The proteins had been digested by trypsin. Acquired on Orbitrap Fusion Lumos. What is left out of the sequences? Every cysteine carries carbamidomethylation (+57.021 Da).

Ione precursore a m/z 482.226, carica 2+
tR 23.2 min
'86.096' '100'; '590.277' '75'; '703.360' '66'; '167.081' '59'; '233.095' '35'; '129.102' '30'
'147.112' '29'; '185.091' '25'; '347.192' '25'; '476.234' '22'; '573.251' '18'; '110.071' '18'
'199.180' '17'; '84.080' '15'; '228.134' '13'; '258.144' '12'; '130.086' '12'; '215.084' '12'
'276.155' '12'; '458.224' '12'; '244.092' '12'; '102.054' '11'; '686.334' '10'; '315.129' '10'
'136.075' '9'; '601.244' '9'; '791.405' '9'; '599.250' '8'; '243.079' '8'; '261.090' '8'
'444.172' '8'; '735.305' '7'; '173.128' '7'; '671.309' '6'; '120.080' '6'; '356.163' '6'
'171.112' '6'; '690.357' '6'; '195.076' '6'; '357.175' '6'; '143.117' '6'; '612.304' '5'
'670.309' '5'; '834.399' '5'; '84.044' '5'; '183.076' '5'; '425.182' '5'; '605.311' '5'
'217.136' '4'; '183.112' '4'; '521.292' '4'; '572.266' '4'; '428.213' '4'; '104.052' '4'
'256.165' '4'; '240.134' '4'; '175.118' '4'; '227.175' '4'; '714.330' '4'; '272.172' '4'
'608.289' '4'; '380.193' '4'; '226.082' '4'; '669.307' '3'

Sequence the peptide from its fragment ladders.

Since the precursor at m/z 482.226 has charge 2+, its neutral mass is 962.437 Da.

The y series goes from the C-terminus, and its starting value is water plus a proton (19.018):
y1 147.112: +128.094 = K
y2 276.155: +129.043 = E
y3 347.192: +71.037 = A
y4 476.234: +129.042 = E
y5 590.277: +114.043 = N
y6 703.360: +113.083 = L/I
y7 834.399: +131.039 = M
What remains between the final y ion and the whole peptide (MH+)? 129.05 = E

The peptide in the match is EMLNEAEK, at 962.438 Da by calculation. These steps cannot tell L from I.

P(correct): 0.99
Fragment annotation:
84.044	imm E-H2O
84.080	imm K-NH3
86.096	imm L/I
102.054	a1
104.052	imm M
129.102	y1-H2O
130.086	y1-NH3
147.112	y1
226.082	internal NE-H2O
228.134	internal LN
233.095	a2
243.079	b2-H2O
244.092	internal NE
258.144	y2-H2O
261.090	b2
276.155	y2
315.129	internal NEA
347.192	y3
356.163	b3-H2O
357.175	internal LNE
428.213	internal LNEA
444.172	internal NEAE
458.224	y4-H2O
476.234	y4
572.266	y5-H2O
573.251	y5-NH3
590.277	y5
599.250	b5-H2O
686.334	y6-NH3
703.360	y6
834.399	y7